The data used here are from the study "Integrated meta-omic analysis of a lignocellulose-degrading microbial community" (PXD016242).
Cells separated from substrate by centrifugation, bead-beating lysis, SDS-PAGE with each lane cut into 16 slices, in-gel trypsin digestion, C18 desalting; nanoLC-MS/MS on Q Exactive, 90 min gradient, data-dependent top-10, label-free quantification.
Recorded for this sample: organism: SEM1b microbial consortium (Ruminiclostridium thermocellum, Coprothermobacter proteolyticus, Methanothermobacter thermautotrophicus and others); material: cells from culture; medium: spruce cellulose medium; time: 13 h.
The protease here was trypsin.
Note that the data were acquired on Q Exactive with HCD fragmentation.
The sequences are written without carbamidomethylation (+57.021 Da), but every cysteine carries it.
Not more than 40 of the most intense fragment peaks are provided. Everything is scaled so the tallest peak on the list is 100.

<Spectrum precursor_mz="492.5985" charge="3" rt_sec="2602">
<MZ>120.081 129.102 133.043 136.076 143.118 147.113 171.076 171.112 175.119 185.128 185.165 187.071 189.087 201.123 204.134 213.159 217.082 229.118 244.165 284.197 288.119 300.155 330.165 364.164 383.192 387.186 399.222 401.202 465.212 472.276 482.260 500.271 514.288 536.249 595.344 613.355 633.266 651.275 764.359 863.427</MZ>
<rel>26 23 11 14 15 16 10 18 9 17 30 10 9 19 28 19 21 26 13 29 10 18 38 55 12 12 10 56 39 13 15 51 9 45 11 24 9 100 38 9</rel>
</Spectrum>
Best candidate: TDIAVLVIDATCGK, 99%
Chemical formula: C63H110N16O22S
Monoisotopic mass: 1474.7701 Da
Precursor mass error: +2.4 ppm
Matched intensity: 90%
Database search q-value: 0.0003
Species: Acetivibrio thermocellus
Measured neutral mass: 1474.774 Da
Order taken from the database: T1-D2
Labelled peaks: 129.102 is y1-H2O | 133.043 is imm(C(cam)) | 143.118 is internal AV-CO | 147.113 is y1 | 171.112 is internal AV | 185.128 is internal IA | 185.165 is internal VL-CO | 187.071 is internal DA | 189.087 is a2 | 201.123 is internal DI-CO | 204.134 is y2 | 213.159 is internal VL | 217.082 is b2 | 229.118 is internal DI | 284.197 is internal IAV | 288.119 is internal DAT | 300.155 is internal DIA | 330.165 is b3 | 364.164 is y3 | 383.192 is b4-H2O | 399.222 is internal DIAV | 401.202 is b4 | 465.212 is y4 | 472.276 is a5 | 482.260 is b5-H2O | 500.271 is b5 | 536.249 is y5 | 595.344 is b6-H2O | 613.355 is b6 | 633.266 is y6-H2O | 651.275 is y6 | 764.359 is y7 | 863.427 is y8